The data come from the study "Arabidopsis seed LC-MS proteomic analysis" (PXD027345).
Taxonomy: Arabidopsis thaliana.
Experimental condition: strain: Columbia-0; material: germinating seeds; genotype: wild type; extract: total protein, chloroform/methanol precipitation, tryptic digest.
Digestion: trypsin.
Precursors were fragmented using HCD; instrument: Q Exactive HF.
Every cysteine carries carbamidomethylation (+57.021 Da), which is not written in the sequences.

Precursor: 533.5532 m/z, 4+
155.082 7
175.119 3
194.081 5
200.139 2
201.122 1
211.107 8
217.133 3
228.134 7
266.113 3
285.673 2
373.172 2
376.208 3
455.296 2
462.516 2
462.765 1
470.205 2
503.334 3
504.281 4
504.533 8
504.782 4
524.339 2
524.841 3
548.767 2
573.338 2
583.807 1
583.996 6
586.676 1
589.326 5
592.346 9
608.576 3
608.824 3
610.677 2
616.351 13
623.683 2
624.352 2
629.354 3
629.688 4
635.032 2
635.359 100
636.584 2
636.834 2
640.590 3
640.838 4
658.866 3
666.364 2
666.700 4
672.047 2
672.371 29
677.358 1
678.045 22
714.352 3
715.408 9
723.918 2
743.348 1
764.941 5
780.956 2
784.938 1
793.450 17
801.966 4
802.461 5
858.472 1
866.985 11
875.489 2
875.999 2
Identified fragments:
y3 +PQE	373.172
y6 +GQR	714.352
y10++	589.326
y12++ +IR	723.918
y15++ +FGV	875.489
y15+++	583.996
y16+++ +P	616.351
y16++++	462.516
y17+++ +G	635.359
y18+++ +Q	678.045
b2 +VQ	228.134
b15++	801.966
y11-NH3++	658.866
y12-NH3++	715.408
y13-NH3++	764.941
y15-NH3++	866.985
b2-NH3	211.107
b15-NH3++	793.450
a2	200.139
internal GP	155.082
y16++++ M+1	462.765
b15++ M+1	802.461
Proposed peptides: {"VQGPFGVIRPPLRGQRPQE": "confident, 99%"}
Mods: none | Mass error: +1.2 ppm | Explained intensity: 62% | Bond coverage: 9 of 18 | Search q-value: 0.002 | Specificity: one end was not made by the enzyme | Order not shown by the fragments: F5-V7, I8-R9, P10-R13, G14-Q15, P17-E19